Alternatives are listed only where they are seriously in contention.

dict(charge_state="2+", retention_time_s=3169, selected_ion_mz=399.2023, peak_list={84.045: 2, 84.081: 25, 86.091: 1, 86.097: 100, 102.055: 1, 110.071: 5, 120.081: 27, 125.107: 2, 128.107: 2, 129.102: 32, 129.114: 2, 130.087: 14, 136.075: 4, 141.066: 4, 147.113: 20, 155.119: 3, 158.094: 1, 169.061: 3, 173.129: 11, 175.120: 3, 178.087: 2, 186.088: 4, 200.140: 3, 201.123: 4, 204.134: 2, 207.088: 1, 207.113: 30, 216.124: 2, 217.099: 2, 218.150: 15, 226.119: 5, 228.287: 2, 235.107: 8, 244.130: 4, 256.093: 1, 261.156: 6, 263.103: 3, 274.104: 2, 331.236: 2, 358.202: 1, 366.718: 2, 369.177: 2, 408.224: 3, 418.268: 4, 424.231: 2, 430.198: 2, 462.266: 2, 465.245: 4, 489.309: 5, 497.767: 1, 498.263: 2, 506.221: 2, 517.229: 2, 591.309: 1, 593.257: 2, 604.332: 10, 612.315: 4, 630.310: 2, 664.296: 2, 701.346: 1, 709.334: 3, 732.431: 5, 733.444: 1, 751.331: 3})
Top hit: ANFGFGGK 99%
Modifications: none; Molecular formula: C37H52N10O10; Calculated monoisotopic mass: 796.3868 Da; Explained intensity: 35%; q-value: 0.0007; Residues whose order the peaks leave open: A1-N2
Matched peaks: 147.113: y1, 204.134: y2, 261.156: y3, 408.224: y4, 465.245: y5, 612.315: y6, 186.088: b2, 129.102: y1-H2O, 130.087: y1-NH3, 244.130: y3-NH3, 709.334: y7-NH3, 169.061: b2-NH3, 158.094: a2, 84.081: imm(K-NH3), 120.081: imm(F)

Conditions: The sample derives from Bombyx mori. Conditions of this sample: material: whole animal; time: egg, freshly laid (white); stage: egg. The peptides come from proteins digested with trypsin. How were the spectra acquired? On Orbitrap Exploris 480, using HCD.